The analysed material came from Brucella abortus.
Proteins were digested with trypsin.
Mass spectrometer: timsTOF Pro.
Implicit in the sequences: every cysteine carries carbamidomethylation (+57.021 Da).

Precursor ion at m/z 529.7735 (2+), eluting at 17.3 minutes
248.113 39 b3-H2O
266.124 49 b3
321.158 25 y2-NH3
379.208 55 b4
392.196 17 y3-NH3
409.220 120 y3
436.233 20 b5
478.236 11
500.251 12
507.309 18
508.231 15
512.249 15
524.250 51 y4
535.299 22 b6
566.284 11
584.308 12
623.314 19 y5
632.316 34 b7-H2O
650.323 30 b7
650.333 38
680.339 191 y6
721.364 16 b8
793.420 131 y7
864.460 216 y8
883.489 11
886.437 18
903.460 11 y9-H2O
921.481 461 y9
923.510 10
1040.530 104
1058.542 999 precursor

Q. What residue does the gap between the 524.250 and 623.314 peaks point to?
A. The spacing of 99.064 matches valine (V), whose residue mass is 99.068.

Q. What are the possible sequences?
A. HGALGVDAYR
Confidence: near certain
Alternative assignments: none close

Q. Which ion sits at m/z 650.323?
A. m/z 650.323, ion b7, the first 7 residues (HGALGVD), charge 1+.